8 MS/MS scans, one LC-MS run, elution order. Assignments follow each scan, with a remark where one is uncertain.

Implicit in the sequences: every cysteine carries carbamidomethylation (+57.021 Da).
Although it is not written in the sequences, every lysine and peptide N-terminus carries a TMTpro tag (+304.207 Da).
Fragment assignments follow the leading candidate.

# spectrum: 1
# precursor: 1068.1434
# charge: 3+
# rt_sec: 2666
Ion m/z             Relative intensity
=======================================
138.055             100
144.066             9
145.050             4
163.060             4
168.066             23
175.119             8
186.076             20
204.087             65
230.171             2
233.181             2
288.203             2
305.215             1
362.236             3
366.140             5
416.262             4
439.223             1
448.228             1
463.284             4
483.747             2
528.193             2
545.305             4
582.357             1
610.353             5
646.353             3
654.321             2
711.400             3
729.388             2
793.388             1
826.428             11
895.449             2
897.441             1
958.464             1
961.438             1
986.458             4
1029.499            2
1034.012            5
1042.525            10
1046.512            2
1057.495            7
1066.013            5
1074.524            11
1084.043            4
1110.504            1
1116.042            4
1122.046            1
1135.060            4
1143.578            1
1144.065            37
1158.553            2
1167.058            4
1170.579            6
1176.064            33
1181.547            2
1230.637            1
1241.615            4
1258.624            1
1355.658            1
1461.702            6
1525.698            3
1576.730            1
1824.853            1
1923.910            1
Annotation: none
Possible sequences: unassigned

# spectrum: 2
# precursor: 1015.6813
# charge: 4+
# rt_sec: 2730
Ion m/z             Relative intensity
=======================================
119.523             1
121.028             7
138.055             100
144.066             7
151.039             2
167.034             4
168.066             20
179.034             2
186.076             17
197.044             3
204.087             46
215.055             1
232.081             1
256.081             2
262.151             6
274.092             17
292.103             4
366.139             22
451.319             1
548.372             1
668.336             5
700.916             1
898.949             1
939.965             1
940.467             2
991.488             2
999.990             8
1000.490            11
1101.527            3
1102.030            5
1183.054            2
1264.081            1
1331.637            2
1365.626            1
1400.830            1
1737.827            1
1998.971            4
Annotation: none
Possible sequences: none found

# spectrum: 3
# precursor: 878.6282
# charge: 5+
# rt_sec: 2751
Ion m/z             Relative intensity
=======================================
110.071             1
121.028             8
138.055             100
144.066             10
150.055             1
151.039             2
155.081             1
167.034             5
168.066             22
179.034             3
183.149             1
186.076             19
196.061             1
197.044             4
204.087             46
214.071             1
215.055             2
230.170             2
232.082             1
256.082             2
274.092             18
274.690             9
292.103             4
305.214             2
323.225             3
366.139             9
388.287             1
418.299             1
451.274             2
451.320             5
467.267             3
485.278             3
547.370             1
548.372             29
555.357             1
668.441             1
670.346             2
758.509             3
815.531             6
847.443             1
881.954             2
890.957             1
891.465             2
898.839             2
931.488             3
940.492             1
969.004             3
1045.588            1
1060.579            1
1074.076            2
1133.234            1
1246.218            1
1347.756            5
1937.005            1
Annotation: 451.320 (y1 +K); 548.372 (y2 +P); 274.690 (y2²⁺); 758.509 (y4 +PL); 815.531 (y5 +G); 418.299 (b1 +L); 555.357 (b2 +H); 668.441 (b3 +I); 451.274 (b5-H2O²⁺); 138.055 (ox HexNAc fragment); 144.066 (ox HexNAc fragment); 168.066 (ox HexNAc-2H2O); 186.076 (ox HexNAc-H2O); 204.087 (ox HexNAc); 274.092 (ox NeuAc-H2O); 292.103 (ox NeuAc); 366.139 (ox HexHexNAc); 898.839 (Y1³⁺); 1246.218 (Y0²⁺); 1347.756 (Y1²⁺); 155.081 (internal GP); 110.071 (immonium H); 305.214 (whole tag)
Possible sequences:
1. LHINHNNLTESVGPLPK, glycosylated (about 1898 Da of glycan, composition uncertain) - fairly confident, 90%

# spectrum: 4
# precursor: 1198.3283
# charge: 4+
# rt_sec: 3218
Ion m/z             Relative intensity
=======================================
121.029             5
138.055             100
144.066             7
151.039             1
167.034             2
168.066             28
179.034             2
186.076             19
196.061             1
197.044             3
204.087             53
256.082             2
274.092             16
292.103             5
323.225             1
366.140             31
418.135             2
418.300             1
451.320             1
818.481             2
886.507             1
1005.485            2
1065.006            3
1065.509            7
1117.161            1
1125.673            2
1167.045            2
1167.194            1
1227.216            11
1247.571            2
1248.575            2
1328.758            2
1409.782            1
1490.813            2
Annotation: none
Possible sequences: no reliable match

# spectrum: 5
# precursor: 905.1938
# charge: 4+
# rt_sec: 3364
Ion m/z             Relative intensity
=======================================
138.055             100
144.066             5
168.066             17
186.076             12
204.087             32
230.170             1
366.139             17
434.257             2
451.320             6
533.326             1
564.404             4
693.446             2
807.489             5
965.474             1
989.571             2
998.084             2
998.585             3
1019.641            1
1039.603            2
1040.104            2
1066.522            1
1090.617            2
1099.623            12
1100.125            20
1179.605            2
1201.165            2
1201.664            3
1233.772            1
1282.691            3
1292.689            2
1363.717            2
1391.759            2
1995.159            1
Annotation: 451.320 (y1 +K); 564.404 (y2 +L); 693.446 (y3 +E); 807.489 (y4 +N); 1019.641 (y6 +LV); 1233.772 (y8 +TL); 434.257 (b1 +E); 533.326 (b2 +V); 138.055 (ox HexNAc fragment); 144.066 (ox HexNAc fragment); 168.066 (ox HexNAc-2H2O); 186.076 (ox HexNAc-H2O); 204.087 (ox HexNAc); 366.139 (ox HexHexNAc); 998.084 (Y0²⁺); 1099.623 (Y1²⁺); 1201.165 (Y2²⁺); 1995.159 (Y0); 998.585 (Y0²⁺ 13C); 1100.125 (Y1²⁺ 13C); 1201.664 (Y2²⁺ 13C)
Possible sequences:
1. EVN[Glycan:HexNAc4Hex5]DTLLVNELK - fairly confident, 90%

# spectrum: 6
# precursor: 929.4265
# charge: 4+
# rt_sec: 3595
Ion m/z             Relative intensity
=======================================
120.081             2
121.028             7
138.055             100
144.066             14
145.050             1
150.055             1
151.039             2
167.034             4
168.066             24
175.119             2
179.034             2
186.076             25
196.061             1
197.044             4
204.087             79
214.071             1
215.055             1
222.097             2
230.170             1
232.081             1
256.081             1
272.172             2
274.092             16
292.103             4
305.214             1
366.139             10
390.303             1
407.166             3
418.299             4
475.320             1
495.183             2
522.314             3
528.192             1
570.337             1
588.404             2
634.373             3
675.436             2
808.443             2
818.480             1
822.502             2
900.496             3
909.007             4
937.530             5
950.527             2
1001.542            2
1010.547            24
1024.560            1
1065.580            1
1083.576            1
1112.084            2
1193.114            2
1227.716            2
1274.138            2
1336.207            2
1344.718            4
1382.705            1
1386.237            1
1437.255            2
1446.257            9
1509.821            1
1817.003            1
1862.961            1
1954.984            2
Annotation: 175.119 (y1 +R); 272.172 (y2 +P); 570.337 (y5 +ANI); 418.299 (b1 +I); 634.373 (b3 +TD); 390.303 (a1); 138.055 (ox HexNAc fragment); 144.066 (ox HexNAc fragment); 168.066 (ox HexNAc-2H2O); 186.076 (ox HexNAc-H2O); 204.087 (ox HexNAc); 274.092 (ox NeuAc-H2O); 292.103 (ox NeuAc); 366.139 (ox HexHexNAc); 528.192 (ox Hex2HexNAc); 909.007 (Y0²⁺); 1010.547 (Y1²⁺); 1083.576 (Y1+Fuc²⁺); 1112.084 (Y2²⁺); 1193.114 (Y3²⁺); 1274.138 (Y4²⁺); 1817.003 (Y0); 305.214 (whole tag)
Possible sequences:
1. ITDIEN[Glycan:HexNAc4Hex4Fuc1NeuAc1]GSLANIPR - fairly confident, 90%

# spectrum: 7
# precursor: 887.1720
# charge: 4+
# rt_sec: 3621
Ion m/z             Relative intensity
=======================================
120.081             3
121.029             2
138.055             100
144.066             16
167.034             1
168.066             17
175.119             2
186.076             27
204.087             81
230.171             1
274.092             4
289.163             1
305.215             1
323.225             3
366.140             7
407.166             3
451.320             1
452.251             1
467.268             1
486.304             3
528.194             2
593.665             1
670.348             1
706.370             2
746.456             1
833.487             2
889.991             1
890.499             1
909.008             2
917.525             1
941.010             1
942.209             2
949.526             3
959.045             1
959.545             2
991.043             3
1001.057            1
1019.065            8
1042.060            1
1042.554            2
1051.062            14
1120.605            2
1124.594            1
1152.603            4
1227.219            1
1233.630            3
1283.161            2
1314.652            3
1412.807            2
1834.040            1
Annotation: 175.119 (y1 +R); 486.304 (y4 +PTL); 746.456 (y6 +FL); 833.487 (y7 +S); 452.251 (b1 +M[Oxidation]); 138.055 (ox HexNAc fragment); 144.066 (ox HexNAc fragment); 168.066 (ox HexNAc-2H2O); 186.076 (ox HexNAc-H2O); 204.087 (ox HexNAc); 366.140 (ox HexHexNAc); 528.194 (ox Hex2HexNAc); 949.526 (Y0²⁺); 1051.062 (Y1²⁺); 1233.630 (Y3²⁺); 1314.652 (Y4²⁺); 120.081 (immonium F); 305.215 (whole tag)
Possible sequences:
1. M[Oxidation]IENGSLSFLPTLR plus an N-glycan near 1648 Da; its composition is open - fairly confident, 90%

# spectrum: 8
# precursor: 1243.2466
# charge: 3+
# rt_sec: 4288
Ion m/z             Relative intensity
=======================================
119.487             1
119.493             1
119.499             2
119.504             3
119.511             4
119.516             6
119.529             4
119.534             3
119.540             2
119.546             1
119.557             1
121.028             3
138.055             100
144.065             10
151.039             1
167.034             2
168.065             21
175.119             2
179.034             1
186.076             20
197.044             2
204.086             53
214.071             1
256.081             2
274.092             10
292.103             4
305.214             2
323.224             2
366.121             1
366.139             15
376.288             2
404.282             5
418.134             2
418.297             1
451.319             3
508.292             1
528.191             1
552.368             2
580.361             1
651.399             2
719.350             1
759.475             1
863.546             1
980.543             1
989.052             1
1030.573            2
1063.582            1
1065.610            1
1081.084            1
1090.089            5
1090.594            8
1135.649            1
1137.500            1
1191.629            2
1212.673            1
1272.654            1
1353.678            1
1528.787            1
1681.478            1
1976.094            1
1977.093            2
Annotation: 451.319 (y1 +K); 580.361 (y2 +E); 651.399 (y3 +A); 863.546 (y5 +LV); 1065.610 (y7 +SD); 1212.673 (y8 +F); 138.055 (ox HexNAc fragment); 144.065 (ox HexNAc fragment); 168.065 (ox HexNAc-2H2O); 186.076 (ox HexNAc-H2O); 204.086 (ox HexNAc); 274.092 (ox NeuAc-H2O); 292.103 (ox NeuAc); 366.139 (ox HexHexNAc); 528.191 (ox Hex2HexNAc); 1090.089 (Y1²⁺); 1191.629 (Y2²⁺); 1272.654 (Y3²⁺); 1353.678 (Y4²⁺); 1976.094 (Y0); 305.214 (whole tag); 1090.594 (Y1²⁺ 13C); 1977.093 (Y0 13C)
Possible sequences:
1. N[Glycan:HexNAc4Hex4NeuAc1]MTLFSDLVAEK - fairly confident, 90%

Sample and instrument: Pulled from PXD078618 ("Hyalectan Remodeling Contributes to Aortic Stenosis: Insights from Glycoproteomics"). The sample was obtained from Homo sapiens. Glycoproteomic profiling of human aortic valve leaflets to study extracellular matrix and proteoglycan (hyalectan) remodeling in calcific aortic valve disease. Control valves from transplant donors were compared with noncalcified and calcified regions of diseased valves, multiplexed by TMTpro labelling with a pooled reference channel. Conditions of this sample: material: aortic valve leaflet; extract: guanidine HCl extract, glycopeptide enriched (HILIC-Z); multiplexed groups: control valve, noncalcified and calcified regions of diseased valve, pooled reference. Proteolysis: trypsin. Mass spectrometer Orbitrap Ascend, fragmentation HCD.